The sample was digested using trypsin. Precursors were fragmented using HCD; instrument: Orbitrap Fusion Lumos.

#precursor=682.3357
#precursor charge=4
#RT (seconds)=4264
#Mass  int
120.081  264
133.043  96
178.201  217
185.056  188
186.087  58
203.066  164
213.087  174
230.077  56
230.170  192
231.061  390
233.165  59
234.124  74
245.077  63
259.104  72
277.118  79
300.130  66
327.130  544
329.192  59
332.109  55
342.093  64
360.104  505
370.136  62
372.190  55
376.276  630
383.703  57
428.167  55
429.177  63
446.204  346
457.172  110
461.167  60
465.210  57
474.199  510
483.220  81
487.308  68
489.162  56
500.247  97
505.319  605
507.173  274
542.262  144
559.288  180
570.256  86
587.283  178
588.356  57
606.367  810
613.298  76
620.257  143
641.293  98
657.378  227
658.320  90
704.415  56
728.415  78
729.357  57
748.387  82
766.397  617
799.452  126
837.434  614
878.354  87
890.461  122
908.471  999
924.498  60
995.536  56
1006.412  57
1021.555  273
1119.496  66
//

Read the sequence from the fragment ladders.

Neutral precursor mass: 2725.314 Da, from m/z 682.3357 at charge 4+.

y series from the C-terminal end, starting value H2O + H+ (19.018):
y1 376.276: +357.258 = K(+229.16)
y2 505.319: +129.043 = E
y3 606.367: +101.048 = T
y4 766.397: +160.030 = C(+57.02)
y5 837.434: +71.037 = A
y6 908.471: +71.037 = A
y7 1021.555: +113.084 = L/I
Last y ion to whole peptide (MH+): 1704.77 = residues not identified by this step

The b ladder begins at 1.007 (a proton) and is read from the N-terminus:
b2 231.061: +230.054 = maybe D + D
b3 360.104: +129.043 = E
b4 507.173: +147.069 = F
b5 620.257: +113.084 = L/I
b? 878.354: +258.097 = maybe E + E
b? 1006.412: +128.058 = Q
b? 1119.496: +113.084 = L/I

Across the two ladders, b 1119.496 to the complement of y 1021.555: 586.28 = residues not identified by this step

What the steps support is <230.054>EFL<258.097>QL<586.28>LAAC[+57.0215]TEK[+229.1629]; they leave the rest open. L is written for L/I.

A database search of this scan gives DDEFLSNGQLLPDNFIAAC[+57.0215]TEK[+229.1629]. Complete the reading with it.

The gap of 230.054 is DD, calculated 230.054.
The gap of 258.097 is SNG, calculated 258.096.
The gap of 586.28 is LPDNF, calculated 586.275.
Whole peptide: calculated 2725.311 Da, measured 2725.314.

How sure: 99%
Assignments: 120.081: immonium F; 133.043: immonium C(cam); 186.087: int(GQ); 203.066: a_2; 213.087: int(PD); 230.077: int(DN); 230.170: intact tag; 231.061: b_2; 245.077: int(DE); 259.104: int(SNG); 277.118: int(EF); 300.130: int(NGQ); 327.130: int(PDN); 332.109: a_3; 342.093: b_3-H2O; 360.104: b_3; 372.190: int(LSNG); 376.276: y_1; 383.703: y_4(2+); 474.199: int(PDNF); 487.308: y_2-H2O; 489.162: b_4-H2O; 505.319: y_2; 507.173: b_4; 587.283: int(PDNFI); 588.356: y_3-H2O; 606.367: y_3; 620.257: b_5; 658.320: int(PDNFIA); 748.387: y_4-H2O; 766.397: y_4; 837.434: y_5; 878.354: b_8; 890.461: y_6-H2O; 908.471: y_6; 1006.412: b_9; 1021.555: y_7; 1119.496: b_10